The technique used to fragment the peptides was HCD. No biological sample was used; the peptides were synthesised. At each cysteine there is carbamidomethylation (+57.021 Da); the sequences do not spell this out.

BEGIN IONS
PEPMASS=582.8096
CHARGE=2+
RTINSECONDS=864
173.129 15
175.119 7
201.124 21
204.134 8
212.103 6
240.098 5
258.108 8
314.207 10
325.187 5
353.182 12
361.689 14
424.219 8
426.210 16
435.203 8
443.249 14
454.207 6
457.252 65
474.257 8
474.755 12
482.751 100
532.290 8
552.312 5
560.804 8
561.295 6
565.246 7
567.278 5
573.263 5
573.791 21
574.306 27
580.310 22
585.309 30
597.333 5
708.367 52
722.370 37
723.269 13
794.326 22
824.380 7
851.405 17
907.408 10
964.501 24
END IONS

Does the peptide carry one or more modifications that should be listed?
No, there is none to report.

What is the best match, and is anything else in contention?
TVLEHQPGQR
Certainty: 99%

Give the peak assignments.
173.129 a2 | 175.119 y1 | 201.124 b2 | 314.207 b3 | 361.689 y6++ | 426.210 y7++ | 443.249 b4 | 457.252 y4 | 482.751 y8++ | 532.290 y9++ | 552.312 a5 | 580.310 b5 | 585.309 y5 | 708.367 b6 | 722.370 y6 | 851.405 y7 | 964.501 y8

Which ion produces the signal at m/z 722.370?
What appears at m/z 722.370 is y6, namely the last 6 residues (HQPGQR), charge 1+.

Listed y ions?
y1, y4, y5, y6, y7, y8 and y9.

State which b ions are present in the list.
b2, b3, b4, b5 and b6.

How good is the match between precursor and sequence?
Expected m/z 582.8096; deviation -0.1 ppm.